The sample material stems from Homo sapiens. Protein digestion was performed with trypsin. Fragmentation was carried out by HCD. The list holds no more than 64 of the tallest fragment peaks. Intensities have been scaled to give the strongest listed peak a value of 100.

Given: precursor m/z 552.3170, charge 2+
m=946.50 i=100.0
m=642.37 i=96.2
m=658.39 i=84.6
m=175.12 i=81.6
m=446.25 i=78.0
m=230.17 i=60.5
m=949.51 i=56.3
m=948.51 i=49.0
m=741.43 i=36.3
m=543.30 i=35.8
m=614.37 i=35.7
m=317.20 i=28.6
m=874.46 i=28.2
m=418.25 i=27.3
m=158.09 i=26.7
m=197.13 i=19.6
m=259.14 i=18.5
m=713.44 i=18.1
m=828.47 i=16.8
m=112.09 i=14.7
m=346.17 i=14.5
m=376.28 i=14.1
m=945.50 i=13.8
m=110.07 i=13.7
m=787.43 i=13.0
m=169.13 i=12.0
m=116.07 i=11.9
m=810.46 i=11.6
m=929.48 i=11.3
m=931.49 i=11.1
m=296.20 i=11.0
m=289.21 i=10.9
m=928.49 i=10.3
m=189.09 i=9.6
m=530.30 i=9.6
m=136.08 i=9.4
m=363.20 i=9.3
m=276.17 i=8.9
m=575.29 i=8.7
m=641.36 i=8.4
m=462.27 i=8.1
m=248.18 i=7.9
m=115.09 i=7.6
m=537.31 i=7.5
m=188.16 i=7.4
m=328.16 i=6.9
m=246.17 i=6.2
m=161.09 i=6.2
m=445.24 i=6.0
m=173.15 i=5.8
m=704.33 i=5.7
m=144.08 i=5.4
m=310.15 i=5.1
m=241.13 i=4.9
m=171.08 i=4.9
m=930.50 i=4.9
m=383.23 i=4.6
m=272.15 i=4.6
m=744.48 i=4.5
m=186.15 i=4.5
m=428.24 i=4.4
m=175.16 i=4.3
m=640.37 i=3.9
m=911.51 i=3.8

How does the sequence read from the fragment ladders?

In neutral form, the 2+ precursor at m/z 552.3170 has a mass of 1102.619 Da.

y ladder, read from the C-terminal end, beginning with water plus a proton (19.018):
y1 175.12: +156.10 = R
y2 276.17: +101.05 = T
y3 363.20: +87.03 = S
y4 462.27: +99.07 = V
y6 658.39: +196.12 = a gap consistent with P + V
y7 787.43: +129.04 = E
Remaining mass between the last y ion and MH+: 316.20 = S with the terminal +229.16

b series, read from the N-terminus, starting from a proton (1.007):
b1 317.20: +316.19 = S with the terminal +229.16
b2 446.25: +129.05 = E
b4 642.37: +196.12 = a gap consistent with P + V
b5 741.43: +99.06 = V
b6 828.47: +87.04 = S
(MH+ - H2O) less the final b ion: 257.15 = a gap consistent with R + T

What the steps support is [TMT6plex]-SE[gap 196.12]VSTR; they leave the rest open.

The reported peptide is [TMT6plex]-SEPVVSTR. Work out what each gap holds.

196.12 Da is PV, whose residues add up to 196.121.
The peptide's calculated mass is 1102.619 Da.

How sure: high
Fragment annotation:
m/z 112.09: imm R-17
m/z 158.09: y1-17
m/z 161.09: ST-28 internal
m/z 169.13: PV-28 internal
m/z 171.08: ST-18 internal
m/z 175.12: y1
m/z 189.09: ST internal
m/z 197.13: PV internal
m/z 230.17: cleaved tag
m/z 259.14: y2-17
m/z 276.17: y2
m/z 289.21: a1
m/z 296.20: PVV internal
m/z 317.20: b1
m/z 346.17: y3-17
m/z 363.20: y3
m/z 383.23: PVVS internal
m/z 418.25: a2
m/z 428.24: b2-18
m/z 445.24: y4-17
m/z 446.25: b2
m/z 462.27: y4
m/z 614.37: a4
m/z 640.37: y6-18
m/z 641.36: y6-17
m/z 642.37: b4
m/z 658.39: y6
m/z 713.44: a5
m/z 741.43: b5
m/z 787.43: y7
m/z 810.46: b6-18
m/z 828.47: b6
m/z 911.51: b7-18